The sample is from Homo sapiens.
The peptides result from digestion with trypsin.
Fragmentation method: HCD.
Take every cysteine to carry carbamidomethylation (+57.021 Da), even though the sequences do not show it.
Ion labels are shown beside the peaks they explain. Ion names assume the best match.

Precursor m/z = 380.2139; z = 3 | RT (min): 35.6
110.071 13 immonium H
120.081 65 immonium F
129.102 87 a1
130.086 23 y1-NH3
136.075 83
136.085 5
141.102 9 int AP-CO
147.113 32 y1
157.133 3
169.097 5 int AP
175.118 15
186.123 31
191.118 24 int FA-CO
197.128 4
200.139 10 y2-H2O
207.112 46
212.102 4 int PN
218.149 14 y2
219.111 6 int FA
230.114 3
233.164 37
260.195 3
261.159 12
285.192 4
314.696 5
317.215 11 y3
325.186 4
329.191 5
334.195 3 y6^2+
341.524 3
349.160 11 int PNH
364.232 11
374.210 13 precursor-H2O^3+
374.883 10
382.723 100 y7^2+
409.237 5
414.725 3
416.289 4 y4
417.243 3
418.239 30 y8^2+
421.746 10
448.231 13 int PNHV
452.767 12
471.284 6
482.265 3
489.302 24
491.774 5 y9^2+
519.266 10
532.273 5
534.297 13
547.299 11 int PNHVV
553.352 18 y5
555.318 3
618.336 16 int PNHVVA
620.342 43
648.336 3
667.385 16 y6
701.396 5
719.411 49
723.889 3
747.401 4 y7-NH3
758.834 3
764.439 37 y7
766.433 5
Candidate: [Carbamyl]-IFAPNHVVAK
Assignment confidence: 90%
Chemical formula: C53H83N15O13 | Calculated monoisotopic mass: 1137.6295 Da | Explained intensity: 54% | Protein match: Large ribosomal subunit protein eL20 (RPL18A, Q02543) | Residues: 32-41 | Organism: Homo sapiens | Measured neutral mass: 1137.620 Da | Order not fixed by the main ion series: none